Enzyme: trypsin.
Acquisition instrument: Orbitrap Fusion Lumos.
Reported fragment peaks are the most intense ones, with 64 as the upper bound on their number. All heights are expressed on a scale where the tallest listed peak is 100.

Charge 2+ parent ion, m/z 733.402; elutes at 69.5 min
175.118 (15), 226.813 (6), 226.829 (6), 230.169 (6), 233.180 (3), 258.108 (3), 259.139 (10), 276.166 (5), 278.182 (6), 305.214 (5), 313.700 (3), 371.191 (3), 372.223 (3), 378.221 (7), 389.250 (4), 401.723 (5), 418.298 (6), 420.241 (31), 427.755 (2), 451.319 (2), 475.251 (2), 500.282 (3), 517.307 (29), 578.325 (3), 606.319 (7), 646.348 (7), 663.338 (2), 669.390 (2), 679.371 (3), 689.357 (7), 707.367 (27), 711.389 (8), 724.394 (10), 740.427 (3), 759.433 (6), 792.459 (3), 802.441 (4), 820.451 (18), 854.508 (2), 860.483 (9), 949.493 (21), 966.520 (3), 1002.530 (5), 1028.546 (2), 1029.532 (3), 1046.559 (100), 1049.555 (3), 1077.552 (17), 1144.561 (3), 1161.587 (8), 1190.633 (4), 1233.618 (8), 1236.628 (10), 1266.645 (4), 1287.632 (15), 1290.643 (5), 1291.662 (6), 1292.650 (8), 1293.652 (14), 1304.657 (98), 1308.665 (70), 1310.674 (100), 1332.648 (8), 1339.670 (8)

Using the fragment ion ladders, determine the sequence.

Neutral precursor mass: 1464.789 Da, from m/z 733.402 at charge 2+.

From the C-terminus, the y series, with water plus one proton (19.018) as its origin:
y1 175.118: +156.100 = R
y2 276.166: +101.048 = T
y3 389.250: +113.084 = L/I
y4 517.307: +128.057 = Q
y5 646.348: +129.041 = E
y6 759.433: +113.085 = L/I
y7 860.483: +101.050 = T
y8 1046.559: +186.076 = W
Whole peptide (MH+) minus the last y ion: 419.24 = D with the terminal +304.21

With a proton (1.007) as the starting point, the b ladder from the N-terminus reads:
b1 420.241: +419.234 = D with the terminal +304.21
b2 606.319: +186.078 = W
b3 707.367: +101.048 = T
b4 820.451: +113.084 = L/I
b5 949.493: +129.042 = E
b6 1077.552: +128.059 = Q
b7 1190.633: +113.081 = L/I
Difference between MH+ less water and the last b ion: 257.15 = a gap that fits R + T (order open)

Peptide: (+304.21)-DWTIEQITR | calculated mass: 1464.790 Da. These steps cannot tell L from I.

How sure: 99%
Fragment matches: 1046.559: y_8 | 420.241: b_1 | 517.307: y_4 | 707.367: b_3 | 949.493: b_5 | 820.451: b_4 | 1077.552: b_6 | 175.118: y_1 | 259.139: y_2-NH3 | 724.394: p-H2O^2 | 860.483: y_7 | 646.348: y_5 | 689.357: b_3-H2O | 606.319: b_2 | 759.433: y_6 | 276.166: y_2 | 305.214: tag ion | 1190.633: b_7 | 389.250: y_3 | 802.441: b_4-H2O | 371.191: internal IEQ | 578.325: a_2 | 258.108: internal EQ | 500.282: y_4-NH3 | 1049.555: a_6 | 792.459: a_4 | 1029.532: y_8-NH3 | 679.371: a_3 | 372.223: y_3-NH3 | 1028.546: y_8-H2O